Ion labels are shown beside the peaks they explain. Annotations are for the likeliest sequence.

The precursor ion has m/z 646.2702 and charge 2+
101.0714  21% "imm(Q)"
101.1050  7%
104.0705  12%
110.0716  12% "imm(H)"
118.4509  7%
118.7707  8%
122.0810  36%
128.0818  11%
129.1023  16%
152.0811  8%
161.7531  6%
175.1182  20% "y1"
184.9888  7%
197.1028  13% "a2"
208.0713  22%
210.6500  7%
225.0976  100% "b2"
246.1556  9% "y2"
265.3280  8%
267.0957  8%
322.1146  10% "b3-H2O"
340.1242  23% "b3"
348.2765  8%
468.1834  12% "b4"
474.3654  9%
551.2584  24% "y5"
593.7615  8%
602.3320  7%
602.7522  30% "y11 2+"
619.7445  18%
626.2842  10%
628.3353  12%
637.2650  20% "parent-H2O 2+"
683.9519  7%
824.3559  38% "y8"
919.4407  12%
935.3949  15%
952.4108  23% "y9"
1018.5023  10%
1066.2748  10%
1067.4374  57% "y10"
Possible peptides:
  SHDQGTDSMSAR, probability 0.99
Modifications: none
Calculated monoisotopic mass: 1290.5259 Da
Precursor mass error: -0.0 ppm
Intensity explained: 59%
Bond coverage: 7 of 11
Neutral mass: 1290.526 Da

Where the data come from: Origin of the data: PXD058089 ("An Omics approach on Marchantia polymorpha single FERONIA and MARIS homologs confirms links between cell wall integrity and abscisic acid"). Organism: Marchantia polymorpha. Sample conditions: run type: fraction series; material: thallus with rhizoids; pooled conditions: Tak-1, Tak-2, Mpfer-1, Mpmri-1; extract: strong cation exchange fractionation; fraction: SCX fraction 6. Cleaved with trypsin. Fragmentation was carried out by HCD, with Q Exactive Plus as the instrument.